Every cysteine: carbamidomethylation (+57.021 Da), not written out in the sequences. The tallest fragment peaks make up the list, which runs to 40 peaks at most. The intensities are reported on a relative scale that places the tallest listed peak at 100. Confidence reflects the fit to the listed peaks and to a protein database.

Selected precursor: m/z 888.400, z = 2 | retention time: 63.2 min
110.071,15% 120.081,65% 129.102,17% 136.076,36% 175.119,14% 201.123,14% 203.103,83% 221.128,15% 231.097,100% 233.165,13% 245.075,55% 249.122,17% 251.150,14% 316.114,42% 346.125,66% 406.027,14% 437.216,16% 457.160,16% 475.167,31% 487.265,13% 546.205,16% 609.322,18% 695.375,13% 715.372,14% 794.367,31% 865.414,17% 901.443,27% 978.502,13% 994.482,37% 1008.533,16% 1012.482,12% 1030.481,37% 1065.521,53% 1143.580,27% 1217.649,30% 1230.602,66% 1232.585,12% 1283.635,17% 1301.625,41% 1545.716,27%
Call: TEDEASLEDALDHLAF
Conf.: 99%
Modified residues: none
Chemical formula: C76H114N18O31
Intensity explained: 69%
From protein: Prolyl 4-hydroxylase subunit alpha-3 (P4HA3, Q7Z4N8)
Residues: 220-235
Stretches of unproven order: T1-E2, D9-A10, L11-D12, H13-F16
Marked peaks: b2 231.097, a2 203.103, b3 346.125, y11 1230.602, imm(F) 120.081, internal ED 245.075, internal DEA 316.114, y12 1301.625, y9 1030.481, b4 475.167, y14 1545.716, y10 1143.580, y8 901.443, y12-H2O 1283.635, internal ALDH 437.216, b4-H2O 457.160, b5 546.205, imm(H) 110.071, internal SL 201.123, y6 715.372, internal HL 251.150, y4 487.265, y9-H2O 1012.482

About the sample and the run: Sample organism: Homo sapiens. Fragmentation technique: HCD.